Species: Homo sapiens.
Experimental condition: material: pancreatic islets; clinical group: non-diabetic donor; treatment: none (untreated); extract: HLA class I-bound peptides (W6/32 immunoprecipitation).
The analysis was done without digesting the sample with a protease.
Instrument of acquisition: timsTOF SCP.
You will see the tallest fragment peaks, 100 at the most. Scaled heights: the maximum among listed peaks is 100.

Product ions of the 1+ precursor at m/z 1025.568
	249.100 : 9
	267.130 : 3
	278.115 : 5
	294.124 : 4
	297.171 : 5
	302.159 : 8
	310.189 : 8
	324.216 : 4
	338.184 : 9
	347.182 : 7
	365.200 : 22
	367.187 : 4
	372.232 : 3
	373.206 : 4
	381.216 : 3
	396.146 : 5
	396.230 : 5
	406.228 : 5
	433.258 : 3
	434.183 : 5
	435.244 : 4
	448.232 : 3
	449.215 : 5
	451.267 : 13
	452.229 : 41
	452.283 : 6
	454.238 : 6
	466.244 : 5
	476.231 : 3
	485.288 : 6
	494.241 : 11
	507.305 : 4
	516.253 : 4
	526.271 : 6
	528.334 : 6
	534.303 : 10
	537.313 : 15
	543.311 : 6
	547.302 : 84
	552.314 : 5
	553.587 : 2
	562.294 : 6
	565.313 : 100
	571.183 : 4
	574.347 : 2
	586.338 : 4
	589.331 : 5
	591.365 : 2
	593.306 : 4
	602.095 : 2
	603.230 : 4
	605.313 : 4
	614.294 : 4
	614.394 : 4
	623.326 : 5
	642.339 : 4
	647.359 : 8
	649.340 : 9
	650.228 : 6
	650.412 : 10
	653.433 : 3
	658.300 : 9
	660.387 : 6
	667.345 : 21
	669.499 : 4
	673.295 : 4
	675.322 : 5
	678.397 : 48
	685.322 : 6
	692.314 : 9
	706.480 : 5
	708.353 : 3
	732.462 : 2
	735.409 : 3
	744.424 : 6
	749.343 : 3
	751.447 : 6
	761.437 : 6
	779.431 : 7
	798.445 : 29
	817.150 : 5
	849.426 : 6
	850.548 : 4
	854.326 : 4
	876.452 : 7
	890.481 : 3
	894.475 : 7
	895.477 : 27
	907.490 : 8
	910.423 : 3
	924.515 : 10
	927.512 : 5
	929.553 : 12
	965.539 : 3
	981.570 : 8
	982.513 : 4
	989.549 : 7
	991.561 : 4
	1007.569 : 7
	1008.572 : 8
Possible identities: {"VQHSIITDL": "99%"}
Formula: C45H76N12O15; Theoretical neutral mass: 1024.5553 Da; Share of listed intensity explained: 48%; Backbone bonds with an ion: 6 of 8; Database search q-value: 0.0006; Organism: Homo sapiens; Observed mass: 1024.561 Da
Labelled peaks: y5 574.347, y7 798.445, b3 365.200, b4 452.229, b5 565.313, b6 678.397, b8 894.475, b5-H2O 547.302, b6-H2O 660.387, b7-H2O 761.437, b8-H2O 876.452, a5 537.313, a6 650.412, precursor-H2O 1007.569, int. HSI 338.184, int. HSII 451.267, int. QHSI 466.244, precursor-H2O M+1 1008.572